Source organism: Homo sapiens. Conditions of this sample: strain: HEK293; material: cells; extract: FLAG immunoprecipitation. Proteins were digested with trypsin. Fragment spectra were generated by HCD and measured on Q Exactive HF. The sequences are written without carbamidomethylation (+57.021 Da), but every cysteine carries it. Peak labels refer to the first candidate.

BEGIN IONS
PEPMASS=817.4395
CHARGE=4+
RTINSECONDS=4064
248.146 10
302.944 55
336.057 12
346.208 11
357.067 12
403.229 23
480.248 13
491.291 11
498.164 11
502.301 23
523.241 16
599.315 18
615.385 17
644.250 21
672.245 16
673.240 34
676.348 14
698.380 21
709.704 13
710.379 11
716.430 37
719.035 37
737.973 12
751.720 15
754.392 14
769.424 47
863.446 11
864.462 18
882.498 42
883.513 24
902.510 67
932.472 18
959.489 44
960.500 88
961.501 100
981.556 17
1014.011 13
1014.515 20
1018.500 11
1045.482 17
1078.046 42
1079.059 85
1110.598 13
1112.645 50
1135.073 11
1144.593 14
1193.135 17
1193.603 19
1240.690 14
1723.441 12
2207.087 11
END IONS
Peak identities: 346.208 [y4]; 403.229 [y5]; 502.301 [y6]; 615.385 [y7]; 716.430 [y8]; 902.510 [y9]; 1112.645 [y11]; 1240.690 [y12]; 1079.059 [y19^2]; 1193.135 [y21^2]; 599.315 [b6]; 698.380 [b7]; 769.424 [b8]; 882.498 [b9]; 981.556 [b10]; 491.291 [b10^2]; 1110.598 [b11]; 932.472 [b17^2]; 1014.011 [b18^2]; 676.348 [b18^3]; 1078.046 [b19^2]; 719.035 [b19^3]; 1135.073 [y20-NH3^2]; 1014.515 [b18^2+i]
Top hit: KVGAENVAIVEPSERHFYQPIWTLVGAGAK 99%
PTMs: none; Matched intensity: 51%; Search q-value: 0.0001; Source protein: Sulfide:quinone oxidoreductase, mitochondrial (SQOR, Q9Y6N5); Position in protein: 65-94; Species: Homo sapiens